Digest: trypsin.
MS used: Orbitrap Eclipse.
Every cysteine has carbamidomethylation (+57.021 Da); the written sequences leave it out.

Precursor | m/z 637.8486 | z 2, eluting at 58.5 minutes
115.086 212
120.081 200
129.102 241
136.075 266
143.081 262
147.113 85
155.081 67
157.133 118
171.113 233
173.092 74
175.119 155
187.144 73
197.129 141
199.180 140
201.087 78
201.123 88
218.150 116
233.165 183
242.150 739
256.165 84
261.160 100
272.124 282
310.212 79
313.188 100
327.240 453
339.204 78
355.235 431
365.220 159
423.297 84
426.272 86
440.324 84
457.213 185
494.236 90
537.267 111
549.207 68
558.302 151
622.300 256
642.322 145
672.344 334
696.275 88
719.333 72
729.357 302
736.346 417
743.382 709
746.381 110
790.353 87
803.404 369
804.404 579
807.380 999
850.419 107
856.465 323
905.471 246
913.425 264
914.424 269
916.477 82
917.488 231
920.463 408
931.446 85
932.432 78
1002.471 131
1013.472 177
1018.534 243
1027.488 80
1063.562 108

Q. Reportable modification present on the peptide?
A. Yes, it carries oxidation on M11.

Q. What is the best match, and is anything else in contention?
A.
1. LGALIANGAAM[Oxidation]TR (0.99)

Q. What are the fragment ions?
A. 171.113: b2, 175.119: y1, 242.150: b3, 327.240: a4, 355.235: b4, 494.236: y4, 558.302: y6-CH4SO, 622.300: y6, 672.344: y7-CH4SO, 736.346: y7, 743.382: y8-CH4SO, 790.353: y8-NH3, 807.380: y8, 856.465: y9-CH4SO, 920.463: y9